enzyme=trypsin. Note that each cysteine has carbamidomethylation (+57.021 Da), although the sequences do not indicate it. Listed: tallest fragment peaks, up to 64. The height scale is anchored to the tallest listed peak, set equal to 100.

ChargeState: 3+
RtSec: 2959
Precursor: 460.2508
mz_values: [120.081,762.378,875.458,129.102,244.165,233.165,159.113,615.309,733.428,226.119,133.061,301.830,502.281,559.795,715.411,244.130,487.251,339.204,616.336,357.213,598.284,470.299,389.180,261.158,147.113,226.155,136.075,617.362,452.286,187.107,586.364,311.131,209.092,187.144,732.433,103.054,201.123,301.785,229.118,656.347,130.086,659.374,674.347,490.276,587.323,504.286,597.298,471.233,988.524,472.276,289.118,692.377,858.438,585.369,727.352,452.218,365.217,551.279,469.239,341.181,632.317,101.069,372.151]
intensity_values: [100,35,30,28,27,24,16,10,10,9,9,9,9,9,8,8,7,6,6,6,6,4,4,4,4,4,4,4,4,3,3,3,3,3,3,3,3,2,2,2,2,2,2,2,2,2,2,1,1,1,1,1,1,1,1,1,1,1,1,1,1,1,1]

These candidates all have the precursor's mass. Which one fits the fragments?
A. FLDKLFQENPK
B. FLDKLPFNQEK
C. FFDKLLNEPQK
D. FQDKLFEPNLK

Candidate A: FLDKLFQENPK. Matched b and y ion counts: 13 for A, 9 for B, 3 for C and 2 for D.

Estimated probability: 99%
Peak labels:
147.113	y1
244.165	y2
487.251	y4
244.130	y4^2
615.309	y5
762.378	y6
875.458	y7
502.281	y8^2
559.795	y9^2
616.336	y10^2
261.158	b2
504.286	b4
617.362	b5
129.102	y1-H2O
130.086	y1-NH3
226.155	y2-H2O
341.181	y3-NH3
469.239	y4-H2O
597.298	y5-H2O
598.284	y5-NH3
858.438	y7-NH3
551.279	y9-NH3^2
233.165	a2
201.123	internal LD-CO
229.118	internal LD
357.213	internal LDK
372.151	internal QEN
470.299	internal LDKL
120.081	imm(F)